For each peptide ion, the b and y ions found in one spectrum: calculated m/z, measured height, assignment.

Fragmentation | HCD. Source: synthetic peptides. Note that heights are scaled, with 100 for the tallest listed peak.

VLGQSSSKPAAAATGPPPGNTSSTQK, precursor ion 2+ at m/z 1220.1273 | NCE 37
147.113	7	y1
213.160	37	b2
270.181	6	b3
275.171	11	y2
376.219	14	y3
398.240	15	b4
463.251	23	y4
485.272	6	b5
550.283	25	y5
572.304	5	b6
651.331	25	y6
659.336	6	b7
765.374	13	y7
787.431	11	b8
822.395	14	y8
919.448	59	y9
1016.501	100	y10
1026.558	5	b11
1097.595	15	b12
1113.553	89	y11
1168.632	5	b13
1170.575	52	y12
1269.680	5	b14
1271.623	24	y13
1326.701	10	b15
1342.660	18	y14
1413.697	11	y15
1484.734	7	y16
1652.824	31	y18

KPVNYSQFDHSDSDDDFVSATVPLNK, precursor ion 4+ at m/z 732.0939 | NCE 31
131.081	4	y2^2+
147.113	2	y1
226.155	3	b2
261.156	15	y2
325.223	3	b3
374.240	2	y3
439.266	1	b4
471.293	77	y4
570.361	9	y5
602.330	3	b5
608.791	2	b10^2+
652.307	1	b11^2+
671.409	17	y6
689.362	2	b6
709.820	7	b12^2+
742.446	11	y7
753.336	4	b13^2+
810.850	8	b14^2+
817.420	2	b7
829.478	38	y8
868.363	11	b15^2+
925.877	100	b16^2+
928.546	3	y9
964.489	2	b8
999.411	54	b17^2+
1048.945	10	b18^2+
1079.516	5	b9
1216.575	2	b10
1418.634	1	b12

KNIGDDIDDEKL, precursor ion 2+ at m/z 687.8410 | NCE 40
243.145	47	b2
260.197	100	y2
356.229	40	b3
389.239	27	y3
413.251	7	b4
504.266	13	y4
528.278	20	b5
619.293	20	y5
643.305	40	b6
732.377	7	y6
756.389	7	b7
871.416	13	b8
986.443	13	b9
1019.453	20	y9
1132.537	7	y10

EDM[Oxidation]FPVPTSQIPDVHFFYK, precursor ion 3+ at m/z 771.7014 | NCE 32
147.113	14	y1
245.077	6	b2
310.176	8	y2
371.190	4	y5^2+
392.112	29	b3
457.245	10	y3
526.764	16	y8^2+
539.181	9	b4
604.313	10	y4
636.233	4	b5
690.851	2	y11^2+
735.302	14	b6
741.372	14	y5
789.901	41	y13^2+
840.440	19	y6
887.962	7	y15^2+
955.467	7	y7
1052.520	100	y8
1148.493	4	b10
1165.604	11	y9
1380.695	8	y11
1481.742	3	y12
1578.795	7	y13

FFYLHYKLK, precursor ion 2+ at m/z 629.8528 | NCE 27
147.113	36	y1
260.197	29	y2
295.144	96	b2
344.711	9	y5^2+
388.292	17	y3
401.253	7	y6^2+
458.207	54	b3
482.784	85	y7^2+
500.258	3	b7^2+
551.355	40	y4
556.319	65	y8^2+
571.292	6	b4
688.414	82	y5
708.350	21	b5
801.498	54	y6
871.414	14	b6
964.561	100	y7
999.509	15	b7
1111.630	10	y8
1112.593	26	b8

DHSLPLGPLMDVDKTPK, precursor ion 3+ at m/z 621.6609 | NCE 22
237.158	4	y4^2+
244.166	7	y2
253.093	58	b2
340.125	10	b3
344.205	2	y6^2+
345.213	4	y3
409.214	11	b8^2+
453.209	19	b4
465.756	7	b9^2+
467.239	2	y8^2+
473.308	4	y4
572.308	17	y10^2+
600.818	16	y11^2+
663.346	4	b6
695.837	7	b13^2+
705.887	60	y13^2+
720.367	16	b7
762.429	16	y14^2+
802.430	12	y7
805.945	100	y15^2+
810.409	7	b15^2+
930.504	10	b9
933.471	14	y8

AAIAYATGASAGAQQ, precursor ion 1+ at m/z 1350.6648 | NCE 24
275.135	7	y2
327.203	3	b4
346.172	2	y3
403.194	4	y4
474.231	5	y5
490.266	6	b5
561.263	29	y6
632.300	14	y7
662.351	14	b7
689.321	40	y8
719.372	17	b8
790.409	100	b9
861.406	31	y10
877.441	36	b10
948.479	20	b11
1005.500	29	b12
1024.469	19	y11
1076.537	50	b13
1095.506	12	y12
1204.596	41	b14
1208.591	5	y13

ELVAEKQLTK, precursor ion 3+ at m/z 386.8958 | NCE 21
147.113	2	y1
243.134	1	b2
248.160	3	y2
309.203	5	y5^2+
361.245	3	y3
373.724	9	y6^2+
409.243	100	y7^2+
458.777	42	y8^2+
489.303	2	y4
515.319	2	y9^2+
617.398	4	y5
746.441	2	y6
817.478	1	y7

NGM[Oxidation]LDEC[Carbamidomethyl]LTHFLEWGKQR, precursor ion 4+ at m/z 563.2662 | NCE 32
172.072	19	b2
175.119	54	y1
244.651	5	y4^2+
303.178	22	y2
319.107	46	b3
337.690	49	y5^2+
400.881	19	y9^3+
402.212	11	y6^2+
431.272	16	y3
434.563	14	y10^3+
458.754	14	y7^2+
472.258	8	y11^3+
488.294	65	y4
525.601	22	y12^3+
532.288	35	y8^2+
568.616	24	y13^3+
600.817	57	y9^2+
606.958	97	y14^3+
644.653	65	y15^3+
651.341	78	y10^2+
674.373	62	y5
707.883	43	y11^2+
787.898	76	y12^2+
803.416	32	y6
852.420	54	y13^2+
909.933	100	y14^2+
916.500	30	y7
966.475	19	y15^2+
1063.568	24	y8
1301.675	8	y10

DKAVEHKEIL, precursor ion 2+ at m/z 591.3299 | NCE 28
132.102	14	y1
244.129	22	b2
245.186	13	y2
315.166	10	b3
469.241	27	b8^2+
502.324	8	y4
525.783	100	b9^2+
533.816	18	y9^2+
543.277	6	b5
639.382	13	y5
680.336	8	b6
768.425	11	y6
808.431	12	b7
867.493	12	y7
937.474	10	b8
938.531	21	y8

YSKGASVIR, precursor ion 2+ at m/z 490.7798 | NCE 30
175.119	11	y1
251.103	10	b2
288.203	3	y2
365.732	52	y7^2+
379.198	8	b3
387.271	2	y3
409.248	39	y8^2+
436.219	3	b4
474.303	11	y4
507.256	2	b5
545.341	12	y5
602.362	100	y6
730.457	22	y7
806.441	1	b8
817.489	13	y8